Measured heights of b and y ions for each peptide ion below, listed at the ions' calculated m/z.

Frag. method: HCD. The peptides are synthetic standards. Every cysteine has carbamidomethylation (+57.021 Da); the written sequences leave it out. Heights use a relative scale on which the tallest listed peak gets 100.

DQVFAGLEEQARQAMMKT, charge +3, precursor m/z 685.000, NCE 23
• mz 120.066 intens 1.00 <y1>
• mz 244.093 intens 62.99 <b2>
• mz 343.161 intens 30.00 <b3>
• mz 490.230 intens 6.00 <b4>
• mz 561.267 intens 5.00 <b5>
• mz 597.292 intens 1.00 <y10^2>
• mz 661.813 intens 4.00 <y11^2>
• mz 718.355 intens 4.00 <y12^2>
• mz 746.866 intens 31.01 <y13^2>
• mz 782.385 intens 37.99 <y14^2>
• mz 855.919 intens 100.00 <y15^2>
• mz 905.453 intens 68.02 <y16^2>

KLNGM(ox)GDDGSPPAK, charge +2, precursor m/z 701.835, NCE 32
• mz 147.113 intens 13.00 <y1>
• mz 218.150 intens 5.00 <y2>
• mz 242.186 intens 7.00 <b2>
• mz 315.203 intens 27.00 <y3>
• mz 356.229 intens 5.00 <b3>
• mz 412.255 intens 100.00 <y4>
• mz 413.251 intens 13.00 <b4>
• mz 556.309 intens 16.00 <y6>
• mz 671.336 intens 12.00 <y7>
• mz 732.334 intens 6.00 <b7>
• mz 843.384 intens 11.00 <y9>
• mz 847.361 intens 9.00 <b8>
• mz 991.415 intens 37.01 <b10>
• mz 1047.441 intens 10.00 <y11>
• mz 1161.484 intens 11.00 <y12>
• mz 1274.568 intens 6.00 <y13>

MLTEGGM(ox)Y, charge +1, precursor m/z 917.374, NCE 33
• mz 182.081 intens 5.00 <y1>
• mz 245.132 intens 64.99 <b2>
• mz 329.117 intens 100.00 <y2>
• mz 346.180 intens 42.99 <b3>
• mz 386.138 intens 25.00 <y3>
• mz 443.159 intens 37.99 <y4>
• mz 475.222 intens 10.00 <b4>
• mz 532.244 intens 5.00 <b5>
• mz 572.202 intens 13.00 <y5>
• mz 589.265 intens 17.00 <b6>
• mz 673.250 intens 35.01 <y6>
• mz 736.300 intens 5.00 <b7>

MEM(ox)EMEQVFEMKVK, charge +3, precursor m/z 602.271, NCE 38
• mz 147.113 intens 79.00 <y1>
• mz 246.181 intens 38.99 <y2>
• mz 261.090 intens 77.00 <b2>
• mz 374.276 intens 34.01 <y3>
• mz 391.217 intens 12.00 <y6^2>
• mz 408.126 intens 54.00 <b3>
• mz 505.317 intens 52.98 <y4>
• mz 537.168 intens 71.00 <b4>
• mz 634.359 intens 49.00 <y5>
• mz 668.209 intens 28.00 <b5>
• mz 781.428 intens 100.00 <y6>
• mz 797.251 intens 18.01 <b6>
• mz 880.496 intens 31.01 <y7>
• mz 925.310 intens 9.00 <b7>
• mz 1008.555 intens 6.00 <y8>

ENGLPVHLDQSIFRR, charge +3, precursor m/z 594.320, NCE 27
• mz 244.093 intens 2.00 <b2>
• mz 301.114 intens 9.00 <b3>
• mz 403.735 intens 5.00 <y6^2>
• mz 414.198 intens 2.00 <b4>
• mz 461.249 intens 1.00 <y7^2>
• mz 517.791 intens 2.00 <y8^2>
• mz 586.320 intens 9.00 <y9^2>
• mz 635.854 intens 3.00 <y10^2>
• mz 684.381 intens 100.00 <y11^2>
• mz 740.923 intens 3.00 <y12^2>
• mz 769.434 intens 17.00 <y13^2>
• mz 806.463 intens 2.00 <y6>
• mz 826.455 intens 3.00 <y14^2>

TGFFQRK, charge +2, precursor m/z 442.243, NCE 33
• mz 147.113 intens 10.00 <y1>
• mz 159.076 intens 21.00 <b2>
• mz 289.674 intens 16.00 <y4^2>
• mz 303.214 intens 7.00 <y2>
• mz 306.145 intens 8.00 <b3>
• mz 363.208 intens 26.00 <y5^2>
• mz 369.190 intens 2.00 <b6^2>
• mz 391.719 intens 35.01 <y6^2>
• mz 431.272 intens 37.01 <y3>
• mz 578.341 intens 100.00 <y4>
• mz 725.409 intens 34.01 <y5>
• mz 737.373 intens 1.00 <b6>
• mz 782.431 intens 32.01 <y6>

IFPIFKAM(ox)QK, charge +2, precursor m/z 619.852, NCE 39
• mz 147.113 intens 100.00 <y1>
• mz 261.160 intens 91.02 <b2>
• mz 275.171 intens 21.00 <y2>
• mz 358.213 intens 25.00 <b3>
• mz 422.207 intens 16.00 <y3>
• mz 489.776 intens 23.00 <y8^2>
• mz 493.244 intens 24.00 <y4>
• mz 621.339 intens 25.00 <y5>
• mz 768.407 intens 64.01 <y6>
• mz 817.497 intens 22.00 <b7>
• mz 881.491 intens 18.01 <y7>
• mz 978.544 intens 18.99 <y8>

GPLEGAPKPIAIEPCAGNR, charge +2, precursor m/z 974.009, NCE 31
• mz 155.081 intens 14.00 <b2>
• mz 175.119 intens 8.00 <y1>
• mz 268.166 intens 9.00 <b3>
• mz 289.162 intens 1.00 <y2>
• mz 346.183 intens 3.00 <y3>
• mz 397.208 intens 12.00 <b4>
• mz 417.220 intens 4.00 <y4>
• mz 454.230 intens 4.00 <b5>
• mz 525.267 intens 22.00 <b6>
• mz 599.306 intens 13.00 <y11^2>
• mz 622.320 intens 3.00 <b7>
• mz 663.353 intens 4.00 <y12^2>
• mz 674.304 intens 64.99 <y6>
• mz 711.880 intens 18.99 <y13^2>
• mz 747.398 intens 4.00 <y14^2>
• mz 750.414 intens 7.00 <b8>
• mz 775.909 intens 14.00 <y15^2>
• mz 803.346 intens 21.00 <y7>
• mz 840.430 intens 10.00 <y16^2>
• mz 847.467 intens 1.00 <b9>
• mz 896.972 intens 2.00 <y17^2>
• mz 916.431 intens 13.00 <y8>
• mz 945.499 intens 2.00 <y18^2>
• mz 960.551 intens 6.00 <b10>
• mz 987.468 intens 29.00 <y9>
• mz 1031.588 intens 4.00 <b11>
• mz 1100.552 intens 6.00 <y10>
• mz 1144.672 intens 6.00 <b12>
• mz 1197.604 intens 100.00 <y11>
• mz 1273.715 intens 13.00 <b13>
• mz 1325.699 intens 6.00 <y12>
• mz 1422.752 intens 83.01 <y13>
• mz 1493.789 intens 4.00 <y14>
• mz 1550.811 intens 13.00 <y15>
• mz 1679.853 intens 2.00 <y16>
• mz 1792.937 intens 2.00 <y17>

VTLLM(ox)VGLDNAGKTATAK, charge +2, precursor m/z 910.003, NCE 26
• mz 147.113 intens 4.00 <y1>
• mz 201.123 intens 5.00 <b2>
• mz 218.150 intens 7.00 <y2>
• mz 314.207 intens 6.00 <b3>
• mz 319.198 intens 20.00 <y3>
• mz 427.292 intens 18.01 <b4>
• mz 491.282 intens 16.00 <y5>
• mz 574.327 intens 31.01 <b5>
• mz 673.395 intens 20.00 <b6>
• mz 696.861 intens 20.00 <y14^2>
• mz 730.417 intens 7.00 <b7>
• mz 747.436 intens 6.00 <y8>
• mz 753.403 intens 27.00 <y15^2>
• mz 809.945 intens 39.99 <y16^2>
• mz 843.501 intens 6.00 <b8>
• mz 860.469 intens 8.00 <y17^2>
• mz 861.479 intens 34.01 <y9>
• mz 958.528 intens 15.00 <b9>
• mz 976.506 intens 26.00 <y10>
• mz 1089.590 intens 7.00 <y11>
• mz 1143.608 intens 6.00 <b11>
• mz 1146.611 intens 100.00 <y12>
• mz 1245.680 intens 41.99 <y13>
• mz 1328.724 intens 8.00 <b13>
• mz 1392.715 intens 25.00 <y14>

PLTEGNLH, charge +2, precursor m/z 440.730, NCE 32
• mz 156.077 intens 100.00 <y1>
• mz 211.144 intens 30.00 <b2>
• mz 269.161 intens 28.00 <y2>
• mz 312.192 intens 7.00 <b3>
• mz 383.204 intens 8.00 <y3>
• mz 440.225 intens 28.00 <y4>
• mz 441.234 intens 9.00 <b4>
• mz 569.268 intens 16.00 <y5>
• mz 612.299 intens 5.00 <b6>
• mz 670.315 intens 66.99 <y6>
• mz 725.383 intens 3.00 <b7>
• mz 783.400 intens 27.00 <y7>

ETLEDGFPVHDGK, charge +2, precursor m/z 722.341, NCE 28
• mz 147.113 intens 4.00 <y1>
• mz 204.134 intens 18.99 <y2>
• mz 231.098 intens 18.99 <b2>
• mz 319.161 intens 18.01 <y3>
• mz 326.674 intens 1.00 <y6^2>
• mz 344.182 intens 8.00 <b3>
• mz 456.220 intens 35.01 <y4>
• mz 473.224 intens 4.00 <b4>
• mz 486.233 intens 4.00 <y9^2>
• mz 550.754 intens 7.00 <y10^2>
• mz 555.289 intens 7.00 <y5>
• mz 588.251 intens 2.00 <b5>
• mz 607.296 intens 23.00 <y11^2>
• mz 645.273 intens 6.00 <b6>
• mz 652.341 intens 100.00 <y6>
• mz 657.820 intens 8.00 <y12^2>
• mz 792.341 intens 5.00 <b7>
• mz 799.410 intens 14.00 <y7>
• mz 856.431 intens 45.00 <y8>
• mz 971.458 intens 56.98 <y9>
• mz 1100.501 intens 38.99 <y10>
• mz 1125.521 intens 4.00 <b10>
• mz 1213.585 intens 22.00 <y11>
• mz 1240.548 intens 7.00 <b11>